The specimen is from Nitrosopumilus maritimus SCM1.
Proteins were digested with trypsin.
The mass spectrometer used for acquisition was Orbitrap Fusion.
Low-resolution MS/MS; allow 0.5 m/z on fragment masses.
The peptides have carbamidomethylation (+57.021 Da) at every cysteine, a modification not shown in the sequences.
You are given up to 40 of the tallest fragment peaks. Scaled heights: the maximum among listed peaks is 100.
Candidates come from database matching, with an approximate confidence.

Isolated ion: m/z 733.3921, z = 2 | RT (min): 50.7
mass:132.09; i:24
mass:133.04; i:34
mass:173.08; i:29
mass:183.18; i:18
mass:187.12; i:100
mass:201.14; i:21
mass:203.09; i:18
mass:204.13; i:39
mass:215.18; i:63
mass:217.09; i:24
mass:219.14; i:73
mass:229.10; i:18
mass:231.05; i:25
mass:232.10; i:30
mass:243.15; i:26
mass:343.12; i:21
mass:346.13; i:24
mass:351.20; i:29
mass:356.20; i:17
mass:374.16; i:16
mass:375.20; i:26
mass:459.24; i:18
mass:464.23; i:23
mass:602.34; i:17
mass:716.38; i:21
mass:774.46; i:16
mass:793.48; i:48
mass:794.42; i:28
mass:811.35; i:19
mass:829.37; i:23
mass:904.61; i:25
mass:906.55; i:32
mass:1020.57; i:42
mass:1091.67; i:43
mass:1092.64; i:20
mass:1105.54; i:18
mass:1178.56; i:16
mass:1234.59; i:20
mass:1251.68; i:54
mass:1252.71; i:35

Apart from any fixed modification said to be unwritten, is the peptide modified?
Nope.

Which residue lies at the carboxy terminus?
Lysine, i.e. K.

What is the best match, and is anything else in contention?
TLCANISELIFGK
Assignment confidence: very high
Competing matches: none in contention

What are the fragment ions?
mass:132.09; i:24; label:n/a
mass:133.04; i:34; label:n/a
mass:173.08; i:29; label:n/a
mass:183.18; i:18; label:n/a
mass:187.12; i:100; label:a2
mass:201.14; i:21; label:n/a
mass:203.09; i:18; label:n/a
mass:204.13; i:39; label:y2
mass:215.18; i:63; label:b2
mass:217.09; i:24; label:n/a
mass:219.14; i:73; label:n/a
mass:229.10; i:18; label:n/a
mass:231.05; i:25; label:n/a
mass:232.10; i:30; label:n/a
mass:243.15; i:26; label:n/a
mass:343.12; i:21; label:n/a
mass:346.13; i:24; label:n/a
mass:351.20; i:29; label:y3
mass:356.20; i:17; label:n/a
mass:374.16; i:16; label:n/a
mass:375.20; i:26; label:b3
mass:459.24; i:18; label:n/a
mass:464.23; i:23; label:y4
mass:602.34; i:17; label:n/a
mass:716.38; i:21; label:n/a
mass:774.46; i:16; label:n/a
mass:793.48; i:48; label:y7
mass:794.42; i:28; label:y7 isotope
mass:811.35; i:19; label:n/a
mass:829.37; i:23; label:n/a
mass:904.61; i:25; label:n/a
mass:906.55; i:32; label:y8
mass:1020.57; i:42; label:y9
mass:1091.67; i:43; label:y10
mass:1092.64; i:20; label:y10 isotope
mass:1105.54; i:18; label:n/a
mass:1178.56; i:16; label:n/a
mass:1234.59; i:20; label:y11-NH3
mass:1251.68; i:54; label:y11
mass:1252.71; i:35; label:y11 isotope